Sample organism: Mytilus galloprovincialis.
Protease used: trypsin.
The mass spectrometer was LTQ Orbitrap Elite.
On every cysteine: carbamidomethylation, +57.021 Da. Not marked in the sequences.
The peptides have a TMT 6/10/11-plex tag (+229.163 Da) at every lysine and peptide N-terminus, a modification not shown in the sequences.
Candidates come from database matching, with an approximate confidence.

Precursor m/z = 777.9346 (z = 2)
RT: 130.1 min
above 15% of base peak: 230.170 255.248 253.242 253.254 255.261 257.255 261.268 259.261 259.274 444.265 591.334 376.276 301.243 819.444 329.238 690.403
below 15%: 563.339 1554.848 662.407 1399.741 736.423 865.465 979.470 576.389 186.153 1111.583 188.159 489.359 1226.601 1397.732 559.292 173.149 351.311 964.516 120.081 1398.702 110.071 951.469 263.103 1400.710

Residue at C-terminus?
Lysine, K.

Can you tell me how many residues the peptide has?
9 amino acid residues.

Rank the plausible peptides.
VDFVECSLK
Confidence in the match: 0.99

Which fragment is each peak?
230.17 intact tag
444.27 b(2)
591.33 b(3)
376.28 y(1)
301.24 a(1)
819.44 b(5)
329.24 b(1)
690.40 b(4)
563.34 a(3)
662.41 a(4)
736.42 y(4)
865.47 y(5)
979.47 b(6)
576.39 y(3)
489.36 y(2)
120.08 imm. F